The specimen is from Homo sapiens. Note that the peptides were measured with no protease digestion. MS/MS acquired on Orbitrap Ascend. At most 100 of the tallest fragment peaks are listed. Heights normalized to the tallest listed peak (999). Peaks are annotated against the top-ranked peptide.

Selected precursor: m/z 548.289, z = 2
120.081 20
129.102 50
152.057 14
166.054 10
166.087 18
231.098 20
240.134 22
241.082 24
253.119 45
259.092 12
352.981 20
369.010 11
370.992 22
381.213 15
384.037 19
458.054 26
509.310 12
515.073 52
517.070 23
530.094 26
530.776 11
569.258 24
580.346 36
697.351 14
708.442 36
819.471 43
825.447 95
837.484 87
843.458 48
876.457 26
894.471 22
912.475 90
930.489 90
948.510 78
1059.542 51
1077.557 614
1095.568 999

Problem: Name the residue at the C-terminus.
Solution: Phenylalanine, symbol F.

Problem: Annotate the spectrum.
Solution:
mz,ion
166.087,y1
253.119,y2
381.213,y3
509.310,y4
580.346,y5
708.442,y6
837.484,y7
259.092,b2
843.458,b7
930.489,b8
819.471,y7-H2O
948.510,y8-H2O
241.082,b2-H2O
569.258,b5-H2O
697.351,b6-H2O
825.447,b7-H2O
912.475,b8-H2O
231.098,a2
1095.568,parent
120.081,immonium F

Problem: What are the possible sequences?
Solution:
1. EEEKAKKSF [0.99]

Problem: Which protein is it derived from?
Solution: Uncharacterized protein C11orf96 (C11orf96, Q7Z7L8), residues 75 to 83.

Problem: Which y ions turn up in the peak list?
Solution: y1, y2, y3, y4, y5, y6 and y7.